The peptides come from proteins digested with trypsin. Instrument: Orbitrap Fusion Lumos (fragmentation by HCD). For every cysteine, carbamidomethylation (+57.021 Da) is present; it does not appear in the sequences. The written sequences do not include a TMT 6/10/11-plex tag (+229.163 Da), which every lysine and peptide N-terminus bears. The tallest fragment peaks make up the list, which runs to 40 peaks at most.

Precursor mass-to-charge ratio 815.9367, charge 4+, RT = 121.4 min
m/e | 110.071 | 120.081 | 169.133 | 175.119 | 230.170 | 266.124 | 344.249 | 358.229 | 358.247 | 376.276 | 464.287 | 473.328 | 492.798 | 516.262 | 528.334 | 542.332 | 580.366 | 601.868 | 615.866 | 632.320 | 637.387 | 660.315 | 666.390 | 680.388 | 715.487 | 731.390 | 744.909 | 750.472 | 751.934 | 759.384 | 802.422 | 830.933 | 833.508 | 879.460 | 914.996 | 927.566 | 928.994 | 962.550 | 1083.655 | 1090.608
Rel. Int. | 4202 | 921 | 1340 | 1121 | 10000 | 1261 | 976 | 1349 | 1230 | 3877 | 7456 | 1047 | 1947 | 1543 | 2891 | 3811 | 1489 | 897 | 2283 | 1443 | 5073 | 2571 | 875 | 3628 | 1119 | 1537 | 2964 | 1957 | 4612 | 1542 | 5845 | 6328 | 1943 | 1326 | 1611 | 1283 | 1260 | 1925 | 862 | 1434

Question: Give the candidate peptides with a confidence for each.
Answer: QKPDGVFEEN[+0.9840]GPVIHQEM[+15.9949]IGGFK, probability 98%

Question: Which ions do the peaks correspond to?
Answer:
mz,ion
110.071,immonium H
120.081,immonium F
230.170,tag ion
266.124,internal HQ
358.229,b1
358.247,b2++
376.276,y1
464.287,b4++
492.798,b5++
542.332,b6++
580.366,y3
615.866,b7++
637.387,y4
680.388,b8++
715.487,b2
744.909,b9++
750.472,y5
802.422,b10++
830.933,b11++
833.508,y6-CH4SO
879.460,b12++
927.566,b4
928.994,b13++
962.550,y7-CH4SO
1083.655,b6
1090.608,y8-CH4SO

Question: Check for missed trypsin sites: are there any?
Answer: No missed sites.

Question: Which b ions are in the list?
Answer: b1, b2, b4, b5, b6, b7, b8, b9, b10, b11, b12 and b13.